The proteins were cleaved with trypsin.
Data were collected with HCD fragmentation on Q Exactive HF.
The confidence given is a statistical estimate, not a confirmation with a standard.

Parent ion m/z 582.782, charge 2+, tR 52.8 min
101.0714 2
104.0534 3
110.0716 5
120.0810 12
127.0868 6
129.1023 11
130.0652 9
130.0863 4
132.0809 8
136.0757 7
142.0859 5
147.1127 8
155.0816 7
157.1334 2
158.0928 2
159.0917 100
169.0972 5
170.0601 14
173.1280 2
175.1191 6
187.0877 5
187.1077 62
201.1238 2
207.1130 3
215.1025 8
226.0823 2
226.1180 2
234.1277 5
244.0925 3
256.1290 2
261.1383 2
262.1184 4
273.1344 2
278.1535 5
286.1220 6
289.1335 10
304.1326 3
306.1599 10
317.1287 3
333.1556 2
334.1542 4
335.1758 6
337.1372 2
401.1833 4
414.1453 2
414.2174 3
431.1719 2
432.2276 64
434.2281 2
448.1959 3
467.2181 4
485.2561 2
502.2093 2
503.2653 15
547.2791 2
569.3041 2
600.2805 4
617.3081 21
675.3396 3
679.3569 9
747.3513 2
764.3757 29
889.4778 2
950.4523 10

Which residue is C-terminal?
Lysine, symbol K.

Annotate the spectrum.
y1 147.1127, y2 278.1535, y3 335.1758, y4 432.2276, y5 503.2653, y6 617.3081, y7 764.3757, y8 950.4523, b2 215.1025, b3 401.1833, y1-H2O 129.1023, y1-NH3 130.0863, y4-H2O 414.2174, y6-NH3 600.2805, y7-NH3 747.3513, y8-NH3 2+ 467.2181, a2 187.1077, internal PG-CO 127.0868, internal PG 155.0816, internal AP 169.0972, internal APG 226.1180, internal FN 262.1184, internal PGM 286.1220, internal WF-CO 306.1599, internal FNA 333.1556, internal WF 334.1542, internal WFN 448.1959, imm(M) 104.0534, imm(F) 120.0810, imm(W) 159.0917

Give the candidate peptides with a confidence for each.
#1 DVWFNAPGMK (prob. 0.99)

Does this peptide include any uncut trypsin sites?
No site was missed.

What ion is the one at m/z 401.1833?
The peak at m/z 401.1833 is the ion b3, which here means the first 3 residues (DVW), charge 1+.

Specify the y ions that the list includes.
y1, y2, y3, y4, y5, y6, y7 and y8.

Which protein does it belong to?
NADH dehydrogenase [ubiquinone] 1 alpha subcomplex subunit 10, mitochondrial (ND-42, P91929), residues 372 to 381.